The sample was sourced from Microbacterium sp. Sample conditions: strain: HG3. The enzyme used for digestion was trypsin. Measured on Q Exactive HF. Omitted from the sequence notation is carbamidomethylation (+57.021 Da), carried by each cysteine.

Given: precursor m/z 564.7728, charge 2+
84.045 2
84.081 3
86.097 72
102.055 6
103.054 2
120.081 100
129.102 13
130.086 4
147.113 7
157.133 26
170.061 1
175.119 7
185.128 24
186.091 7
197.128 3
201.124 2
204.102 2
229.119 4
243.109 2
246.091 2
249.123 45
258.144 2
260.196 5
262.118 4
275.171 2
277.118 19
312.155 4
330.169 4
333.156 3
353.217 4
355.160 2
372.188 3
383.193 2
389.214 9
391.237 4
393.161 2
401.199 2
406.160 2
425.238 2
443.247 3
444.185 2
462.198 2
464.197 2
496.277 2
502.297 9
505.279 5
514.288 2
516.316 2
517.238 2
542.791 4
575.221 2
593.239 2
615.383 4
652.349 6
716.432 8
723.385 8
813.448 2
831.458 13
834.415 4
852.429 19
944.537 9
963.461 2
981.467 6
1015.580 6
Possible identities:
1) FEEAFNMLK (almost certain, 99%)
Molecular formula: C52H77N11O15S; Explained intensity: 65%; Bond coverage: 8 of 8; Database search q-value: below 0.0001; Precursor neutral mass: 1127.531 Da
Peak assignments: 147.113 [y1], 260.196 [y2], 391.237 [y3], 505.279 [y4], 652.349 [y5], 723.385 [y6], 852.429 [y7], 981.467 [y8], 277.118 [b2], 406.160 [b3], 129.102 [y1-H2O], 130.086 [y1-NH3], 834.415 [y7-H2O], 963.461 [y8-H2O], 249.123 [a2], 246.091 [int NM], 262.118 [int FN], 333.156 [int AFN], 393.161 [int FNM], 462.198 [int EAFN], 464.197 [int AFNM], 84.045 [Imm-E-H2O], 84.081 [Imm-K-NH3], 86.097 [Imm-L/I], 102.055 [Imm-E], 120.081 [Imm-F]